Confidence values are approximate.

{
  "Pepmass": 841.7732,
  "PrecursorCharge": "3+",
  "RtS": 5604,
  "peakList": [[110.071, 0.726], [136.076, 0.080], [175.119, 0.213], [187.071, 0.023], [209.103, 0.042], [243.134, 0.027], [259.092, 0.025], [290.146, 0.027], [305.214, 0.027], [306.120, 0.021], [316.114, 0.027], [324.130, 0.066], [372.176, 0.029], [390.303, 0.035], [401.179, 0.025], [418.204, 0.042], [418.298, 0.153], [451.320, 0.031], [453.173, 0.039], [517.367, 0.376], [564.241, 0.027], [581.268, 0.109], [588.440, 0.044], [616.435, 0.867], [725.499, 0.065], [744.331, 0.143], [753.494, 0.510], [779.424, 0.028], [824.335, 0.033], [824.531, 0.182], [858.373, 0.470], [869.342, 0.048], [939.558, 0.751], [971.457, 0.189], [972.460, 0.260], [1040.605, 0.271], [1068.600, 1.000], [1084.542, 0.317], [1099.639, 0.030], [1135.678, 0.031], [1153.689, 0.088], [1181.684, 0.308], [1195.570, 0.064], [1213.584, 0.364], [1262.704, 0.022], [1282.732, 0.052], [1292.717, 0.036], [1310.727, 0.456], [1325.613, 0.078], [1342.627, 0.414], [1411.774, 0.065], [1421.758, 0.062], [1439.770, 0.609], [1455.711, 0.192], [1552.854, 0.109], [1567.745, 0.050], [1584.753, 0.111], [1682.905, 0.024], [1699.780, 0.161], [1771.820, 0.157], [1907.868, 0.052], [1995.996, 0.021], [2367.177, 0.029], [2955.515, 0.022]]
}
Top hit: (+304.21)-IVVHADELEELINYYQDR
Confidence: 99%
Modifications: a TMTpro tag on the N-terminus
Formula: C107[13C]7H176N26[15N]2O36
Explained intensity: 92%
Source protein: Clathrin heavy chain 1 (Cltc, P11442)
Protein positions: 1276-1293
Protein's organism: Rattus norvegicus
Measured neutral mass: 2522.298 Da
Cleavage: one end was not made by the enzyme
Order taken from the database: none
Peaks accounted for: y1 = 175.119; y2 = 290.146; y3 = 418.204; y4 = 581.268; y5 = 744.331; y6 = 858.373; y7 = 971.457; y8 = 1084.542; y9 = 1213.584; y10 = 1342.627; y11 = 1455.711; y12 = 1584.753; y13 = 1699.780; y15 = 1907.868; b1 = 418.298; b2 = 517.367; b3 = 616.435; b4 = 753.494; b5 = 824.531; b6 = 939.558; b7 = 1068.600; b8 = 1181.684; b9 = 1310.727; b10 = 1439.770; b11 = 1552.854; y3-NH3 = 401.179; y4-NH3 = 564.241; y9-H2O = 1195.570; b9-H2O = 1292.717; b10-H2O = 1421.758; a1 = 390.303; a3 = 588.440; a4 = 725.499; a7 = 1040.605; a8 = 1153.689; a9 = 1282.732; a10 = 1411.774; internal-AD = 187.071; internal-HA = 209.103; internal-EL = 243.134; internal-EE = 259.092; internal-ADE = 316.114; internal-HAD = 324.130; internal-ELE = 372.176; internal-HADE = 453.173; imm. H = 110.071; imm. Y = 136.076; cleaved tag = 305.214

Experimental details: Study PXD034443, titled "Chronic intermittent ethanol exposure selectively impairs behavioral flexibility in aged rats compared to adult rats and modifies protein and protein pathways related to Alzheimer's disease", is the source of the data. Derived from Rattus norvegicus. Recorded for this sample: material: hippocampus; time: aged (70 weeks old at start); tmt mix: ethanol gavage and water gavage rats; fraction: 22. Digestion of the proteins employed trypsin. The spectra were recorded on Q Exactive HF.